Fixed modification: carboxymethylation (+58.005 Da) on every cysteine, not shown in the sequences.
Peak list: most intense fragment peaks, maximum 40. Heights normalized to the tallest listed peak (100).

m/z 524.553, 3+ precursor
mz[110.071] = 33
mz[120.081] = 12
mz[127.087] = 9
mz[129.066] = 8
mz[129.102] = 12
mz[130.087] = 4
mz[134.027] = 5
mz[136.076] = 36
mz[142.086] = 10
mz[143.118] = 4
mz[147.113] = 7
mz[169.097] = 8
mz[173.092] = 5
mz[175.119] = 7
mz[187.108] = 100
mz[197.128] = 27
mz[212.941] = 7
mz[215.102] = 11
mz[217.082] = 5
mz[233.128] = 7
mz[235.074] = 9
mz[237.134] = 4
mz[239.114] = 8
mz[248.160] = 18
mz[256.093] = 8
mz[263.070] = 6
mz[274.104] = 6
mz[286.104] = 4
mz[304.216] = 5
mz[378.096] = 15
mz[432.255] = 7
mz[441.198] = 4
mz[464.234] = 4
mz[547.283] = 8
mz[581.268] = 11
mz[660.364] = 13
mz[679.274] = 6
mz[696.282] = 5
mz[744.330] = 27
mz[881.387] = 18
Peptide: DVTCDVHYENYR (90%)
PTMs: only the fixed ones | Elemental formula: C66H94N18O25S | Explained intensity: 57% | Bond coverage: 5 of 11 | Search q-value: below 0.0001 | Observed mass: 1570.637 Da | Order taken from the database: D1-V2, T3-V6, E9-Y11
Peak identities: 187.108 -> a(2) | 136.076 -> Imm-Y | 110.071 -> Imm-H | 744.330 -> y(5) | 881.387 -> y(6) | 378.096 -> internal TCD | 581.268 -> y(4) | 215.102 -> b(2) | 235.074 -> internal TC-CO | 175.119 -> y(1) | 263.070 -> internal TC | 679.274 -> y(10)²⁺ | 441.198 -> y(6)²⁺ | 237.134 -> internal VH

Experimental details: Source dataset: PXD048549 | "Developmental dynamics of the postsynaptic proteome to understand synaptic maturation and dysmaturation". The study's record names Callithrix jacchus and Mus musculus. Conditions of this sample: health: normal; time: adult; extract: postsynaptic density fraction. The peptides result from digestion with trypsin. Instrument: Q Exactive HF-X; fragmentation: HCD.